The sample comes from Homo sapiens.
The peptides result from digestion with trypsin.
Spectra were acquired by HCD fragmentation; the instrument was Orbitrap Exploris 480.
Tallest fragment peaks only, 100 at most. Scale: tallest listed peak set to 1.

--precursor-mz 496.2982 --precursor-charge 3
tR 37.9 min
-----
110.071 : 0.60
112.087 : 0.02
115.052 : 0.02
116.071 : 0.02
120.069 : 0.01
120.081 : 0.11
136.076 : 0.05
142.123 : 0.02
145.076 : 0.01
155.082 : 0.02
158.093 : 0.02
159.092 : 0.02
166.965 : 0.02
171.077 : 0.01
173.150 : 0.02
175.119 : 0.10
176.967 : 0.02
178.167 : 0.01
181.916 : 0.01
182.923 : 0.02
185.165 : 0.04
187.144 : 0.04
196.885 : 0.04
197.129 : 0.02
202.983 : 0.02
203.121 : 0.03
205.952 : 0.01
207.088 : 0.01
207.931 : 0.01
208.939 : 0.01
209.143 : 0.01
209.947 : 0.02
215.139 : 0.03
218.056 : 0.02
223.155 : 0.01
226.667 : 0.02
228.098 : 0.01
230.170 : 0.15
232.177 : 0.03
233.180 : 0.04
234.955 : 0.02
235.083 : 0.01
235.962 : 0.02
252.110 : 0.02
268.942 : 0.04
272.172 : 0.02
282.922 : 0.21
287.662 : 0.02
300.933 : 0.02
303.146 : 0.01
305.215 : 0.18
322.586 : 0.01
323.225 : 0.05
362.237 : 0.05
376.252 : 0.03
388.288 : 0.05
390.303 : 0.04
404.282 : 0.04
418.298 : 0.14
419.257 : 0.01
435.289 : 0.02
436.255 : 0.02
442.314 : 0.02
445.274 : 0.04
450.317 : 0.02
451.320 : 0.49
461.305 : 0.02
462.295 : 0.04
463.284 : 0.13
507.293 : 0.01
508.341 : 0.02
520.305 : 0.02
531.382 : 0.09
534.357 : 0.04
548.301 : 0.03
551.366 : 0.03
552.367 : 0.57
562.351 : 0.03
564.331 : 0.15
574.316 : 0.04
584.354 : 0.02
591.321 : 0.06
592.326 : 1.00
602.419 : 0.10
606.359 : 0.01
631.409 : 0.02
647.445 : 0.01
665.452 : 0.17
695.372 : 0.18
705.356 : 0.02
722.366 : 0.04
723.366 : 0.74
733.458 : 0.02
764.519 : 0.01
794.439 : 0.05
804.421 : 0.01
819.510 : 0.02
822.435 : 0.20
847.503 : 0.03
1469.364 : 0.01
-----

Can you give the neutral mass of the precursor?
1485.873 Da [(m/z − 1.00728) × 3].

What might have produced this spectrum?
(tmtpro)-GTEMVITK(tmtpro)
Reliability: 99%

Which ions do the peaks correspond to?
ion	m/z
b3	592.326
b4	723.366
y2	552.367
y1	451.320
b5	822.435
cleaved tag	305.215
a4	695.372
y3	665.452
a3	564.331
b2	463.284
a5	794.439
b1	362.237
b3-H2O	574.316
internal IT-CO	187.144
y2-H2O	534.357
b2-H2O	445.274
internal IT	215.139
b4-H2O	705.356
a2	435.289
internal IT-H2O	197.129
b5-H2O	804.421
y4	764.519
y3-H2O	647.445

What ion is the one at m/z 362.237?
Ion: b1. m/z: 362.237. Corresponds to the first residue (G), charge 1+.

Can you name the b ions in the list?
b1, b2, b3, b4 and b5.